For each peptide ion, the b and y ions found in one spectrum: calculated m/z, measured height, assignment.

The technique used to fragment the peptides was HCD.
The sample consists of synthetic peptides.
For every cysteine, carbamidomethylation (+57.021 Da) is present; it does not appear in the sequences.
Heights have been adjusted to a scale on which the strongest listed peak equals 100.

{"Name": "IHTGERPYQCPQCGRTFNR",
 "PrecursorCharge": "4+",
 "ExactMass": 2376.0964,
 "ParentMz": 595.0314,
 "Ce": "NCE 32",
 "peaks": [[709.658, 100, "y17+++"], [562.249, 45, "b14+++"], [675.976, 25, "y16+++"], [251.150, 22, "b2+"], [755.345, 12, "y18+++"], [842.378, 9, "y13++"], [842.870, 6, "b14++"], [175.119, 4, "y1+"], [568.275, 3, "y9++"], [561.921, 2, "y13+++"], [712.320, 2, "y11++"], [352.198, 2, "b3+"], [614.283, 2, "b15+++"], [648.290, 1, "y10++"], [436.230, 1, "y3+"], [538.262, 1, "b5+"]]}

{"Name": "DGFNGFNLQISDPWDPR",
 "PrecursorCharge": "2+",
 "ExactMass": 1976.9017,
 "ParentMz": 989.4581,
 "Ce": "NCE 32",
 "peaks": [[272.172, 100, "y2+"], [670.331, 40, "y5+"], [872.390, 11, "y7+"], [985.474, 8, "y8+"], [1113.532, 7, "y9+"], [1340.659, 5, "y11+"], [175.119, 5, "y1+"], [1226.616, 4, "y10+"], [785.358, 3, "y6+"], [865.384, 3, "b8+"], [320.124, 3, "b3+"], [491.188, 2, "b5+"], [1544.749, 2, "y13+"], [434.167, 2, "b4+"], [387.199, 2, "y3+"], [1487.728, 1, "y12+"], [993.442, 1, "b9+"], [638.257, 1, "b6+"], [752.300, 1, "b7+"], [1106.526, 1, "b10+"]]}

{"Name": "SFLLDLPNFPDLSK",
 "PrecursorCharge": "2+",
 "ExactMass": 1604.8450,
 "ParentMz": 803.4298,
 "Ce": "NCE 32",
 "peaks": [[917.473, 100, "y8+"], [235.108, 80, "b2+"], [559.309, 63, "y5+"], [348.192, 39, "b3+"], [1145.584, 38, "y10+"], [1030.557, 19, "y9+"], [1258.668, 17, "y11+"], [706.377, 15, "y6+"], [147.113, 15, "y1+"], [576.303, 13, "b5+"], [347.229, 5, "y3+"], [820.420, 5, "y7+"], [1259.631, 5, "b11+"], [900.483, 4, "b8+"], [461.276, 4, "b4+"], [234.145, 3, "y2+"]]}

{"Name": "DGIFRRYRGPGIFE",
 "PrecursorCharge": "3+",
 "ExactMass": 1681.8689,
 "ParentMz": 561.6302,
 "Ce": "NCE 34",
 "peaks": [[148.060, 100, "y1+"], [295.129, 39, "y2+"], [694.881, 13, "b12++"], [638.339, 9, "b11++"], [768.415, 5, "b13++"], [547.791, 4, "y9++"], [373.209, 4, "b6++"], [532.791, 4, "b8++"], [286.140, 3, "b3+"], [745.410, 2, "b6+"], [619.309, 1, "y6+"], [173.056, 1, "b2+"]]}

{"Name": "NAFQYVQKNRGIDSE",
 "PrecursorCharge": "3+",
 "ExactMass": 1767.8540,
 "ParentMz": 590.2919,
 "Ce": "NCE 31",
 "peaks": [[792.394, 100, "y13++"], [718.860, 35, "y12++"], [654.831, 33, "y11++"], [186.087, 30, "b2+"], [148.060, 28, "y1+"], [827.913, 18, "y14++"], [333.156, 14, "b3+"], [235.092, 13, "y2+"], [1046.522, 12, "y9+"], [790.369, 11, "y7+"], [573.299, 11, "y10++"], [918.464, 9, "y8+"], [1145.591, 6, "y10+"], [1308.654, 5, "y11+"], [676.326, 5, "y6+"], [523.765, 4, "y9++"], [767.892, 4, "b13++"], [461.214, 2, "b4+"], [624.278, 2, "b5+"], [350.119, 2, "y3+"], [459.736, 2, "y8++"], [811.408, 2, "b14++"], [625.325, 1, "b10++"], [653.836, 1, "b11++"], [1436.713, 1, "y12+"], [463.203, 1, "y4+"]]}

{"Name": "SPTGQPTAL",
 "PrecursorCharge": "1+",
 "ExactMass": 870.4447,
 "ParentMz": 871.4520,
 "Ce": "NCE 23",
 "peaks": [[471.220, 100, "b5+"], [401.239, 61, "y4+"], [740.357, 43, "b8+"], [669.320, 14, "b7+"], [529.298, 5, "y5+"], [687.367, 5, "y7+"], [568.273, 5, "b6+"], [586.320, 4, "y6+"], [784.420, 3, "y8+"], [343.161, 2, "b4+"], [286.140, 1, "b3+"], [203.139, 1, "y2+"]]}

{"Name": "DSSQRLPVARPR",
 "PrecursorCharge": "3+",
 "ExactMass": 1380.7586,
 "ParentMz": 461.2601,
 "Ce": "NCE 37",
 "peaks": [[348.219, 100, "y6++"], [574.258, 74, "b5+"], [404.761, 72, "y7++"], [272.172, 61, "y2+"], [695.431, 53, "y6+"], [175.119, 53, "y1+"], [203.066, 46, "b2+"], [687.342, 36, "b6+"], [499.310, 36, "y4+"], [590.357, 29, "y10++"], [287.633, 18, "b5++"], [598.378, 17, "y5+"], [250.159, 11, "y4++"], [428.273, 9, "y3+"], [344.175, 7, "b6++"], [546.841, 7, "y9++"], [392.701, 6, "b7++"], [808.515, 6, "y7+"], [633.873, 6, "y11++"], [299.693, 4, "y5++"], [954.500, 4, "b9+"], [883.463, 4, "b8+"], [214.640, 3, "y3++"], [482.812, 3, "y8++"], [418.157, 3, "b4+"]]}

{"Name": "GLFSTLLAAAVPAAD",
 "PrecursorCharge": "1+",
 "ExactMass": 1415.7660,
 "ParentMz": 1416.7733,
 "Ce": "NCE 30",
 "peaks": [[874.503, 100, "b9+"], [803.466, 68, "b8+"], [373.172, 66, "y4+"], [619.345, 52, "b6+"], [945.540, 47, "b10+"], [732.429, 44, "b7+"], [318.181, 16, "b3+"]]}

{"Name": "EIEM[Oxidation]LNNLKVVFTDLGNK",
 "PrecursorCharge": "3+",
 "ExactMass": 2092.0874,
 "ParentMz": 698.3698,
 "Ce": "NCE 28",
 "peaks": [[916.977, 100, "b16++"], [794.404, 54, "y7+"], [925.988, 53, "y16++"], [973.998, 47, "b17++"], [973.466, 44, "b8+"], [261.156, 42, "y2+"], [861.466, 33, "y15++"], [787.949, 33, "y14++"], [731.407, 29, "y13++"], [893.473, 26, "y8+"], [992.541, 19, "y9+"], [647.336, 17, "y6+"], [147.113, 14, "y1+"], [243.134, 13, "b2+"], [674.385, 13, "y12++"], [431.261, 12, "y4+"], [546.288, 5, "y5+"], [318.177, 5, "y3+"], [1299.698, 5, "b11+"], [560.822, 4, "y10++"], [397.706, 4, "y7++"]]}

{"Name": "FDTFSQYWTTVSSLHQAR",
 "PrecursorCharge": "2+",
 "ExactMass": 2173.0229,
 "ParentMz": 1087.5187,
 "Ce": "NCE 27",
 "peaks": [[1285.665, 100, "y11+"], [1099.585, 96, "y10+"], [798.422, 78, "y7+"], [1448.728, 55, "y12+"], [998.538, 53, "y9+"], [956.471, 42, "y16++"], [897.490, 40, "y8+"], [511.274, 29, "y4+"], [711.390, 26, "y6+"], [832.413, 24, "y14++"], [889.373, 23, "b7+"], [374.215, 22, "y3+"], [726.309, 21, "b6+"], [1075.452, 18, "b8+"], [905.947, 16, "y15++"], [364.150, 14, "b3+"], [246.156, 13, "y2+"], [175.119, 12, "y1+"], [1576.787, 12, "y13+"], [624.358, 10, "y5+"], [1663.819, 10, "y14+"], [788.897, 5, "y13++"], [263.103, 4, "b2+"], [1176.500, 4, "b9+"], [1013.984, 4, "y17++"], [598.251, 4, "b5+"]]}

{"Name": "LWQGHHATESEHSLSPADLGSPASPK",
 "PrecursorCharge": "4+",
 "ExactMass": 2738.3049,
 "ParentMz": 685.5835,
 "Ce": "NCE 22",
 "peaks": [[643.341, 100, "y7+"], [992.451, 98, "b18++"], [661.970, 74, "b18+++"], [499.287, 30, "y5+"], [718.672, 25, "b20+++"], [586.320, 25, "y6+"], [850.892, 21, "b15++"], [699.664, 21, "b19+++"], [934.937, 19, "b17++"], [623.627, 15, "b17+++"], [520.275, 15, "y11++"], [871.452, 14, "y9+"], [567.597, 13, "b15+++"], [250.147, 12, "y5++"], [756.425, 10, "y8+"], [747.682, 10, "b21+++"], [378.716, 9, "y8++"], [814.054, 7, "y24+++"], [244.166, 7, "y2+"], [599.948, 7, "b16+++"], [807.376, 6, "b14++"], [1048.993, 6, "b19++"], [300.171, 6, "b2+"], [1077.504, 5, "b20++"], [538.587, 5, "b14+++"], [771.368, 5, "y23+++"], [1039.542, 5, "y11+"], [436.230, 4, "y9++"], [293.663, 4, "y6++"], [563.791, 4, "y12++"], [707.318, 3, "b12++"], [955.461, 3, "y19++"], [1121.020, 3, "b21++"], [942.489, 3, "y10+"], [147.113, 2, "y1+"]]}

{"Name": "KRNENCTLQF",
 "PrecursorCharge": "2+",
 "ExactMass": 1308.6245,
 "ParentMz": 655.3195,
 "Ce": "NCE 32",
 "peaks": [[1016.494, 100, "b8+"], [166.086, 68, "y1+"], [903.410, 42, "b7+"], [572.780, 40, "b9++"], [452.209, 33, "b7++"], [294.145, 31, "y2+"], [508.751, 30, "b8++"], [642.332, 19, "b5+"], [802.362, 18, "b6+"], [528.289, 17, "b4+"], [591.272, 15, "y9++"], [401.685, 13, "b6++"]]}